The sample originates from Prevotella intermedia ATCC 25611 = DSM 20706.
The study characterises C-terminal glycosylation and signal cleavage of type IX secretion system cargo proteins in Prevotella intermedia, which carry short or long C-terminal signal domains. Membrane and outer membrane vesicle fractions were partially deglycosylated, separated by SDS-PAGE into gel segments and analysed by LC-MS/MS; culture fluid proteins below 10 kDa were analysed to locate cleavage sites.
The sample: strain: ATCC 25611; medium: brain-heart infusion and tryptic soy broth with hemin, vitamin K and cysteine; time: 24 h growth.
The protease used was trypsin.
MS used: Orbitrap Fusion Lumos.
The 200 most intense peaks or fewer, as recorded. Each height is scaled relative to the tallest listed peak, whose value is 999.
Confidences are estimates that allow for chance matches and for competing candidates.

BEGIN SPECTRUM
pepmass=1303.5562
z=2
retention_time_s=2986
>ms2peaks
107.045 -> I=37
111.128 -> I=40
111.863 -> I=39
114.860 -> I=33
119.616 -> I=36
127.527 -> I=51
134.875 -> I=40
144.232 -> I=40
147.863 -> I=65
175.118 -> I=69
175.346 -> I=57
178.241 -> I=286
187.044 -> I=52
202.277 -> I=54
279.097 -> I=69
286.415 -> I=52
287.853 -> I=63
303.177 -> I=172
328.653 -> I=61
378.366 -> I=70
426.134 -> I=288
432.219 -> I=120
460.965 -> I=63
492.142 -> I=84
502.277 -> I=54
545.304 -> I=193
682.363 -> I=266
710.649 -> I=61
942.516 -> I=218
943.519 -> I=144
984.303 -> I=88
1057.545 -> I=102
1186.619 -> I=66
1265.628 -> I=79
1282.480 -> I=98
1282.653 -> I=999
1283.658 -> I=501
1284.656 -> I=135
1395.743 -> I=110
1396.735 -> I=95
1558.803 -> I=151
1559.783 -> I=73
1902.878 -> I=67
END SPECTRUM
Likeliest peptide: DYM(+15.99)MM(+15.99)DNDYLPQDFLHLEQR
ID confidence: fair
Other possibilities: DYM(+15.99)M(+15.99)MDNDYLPQDFLHLEQR, speculative
Identified fragments under the best match:
175.118 y1
279.097 b2
303.177 y2
426.134 b3
432.219 y3
492.142 int. M(+15.99)DND
545.304 y4
682.363 y5
942.516 y7
943.519 y7 isotope
984.303 b8-CH4SO
1057.545 y8
1265.628 y10-NH3
1282.653 y10
1283.658 y10 isotope
1284.656 y10 2nd isotope
1395.743 y11
1396.735 y11 isotope
1558.803 y12
1902.878 y15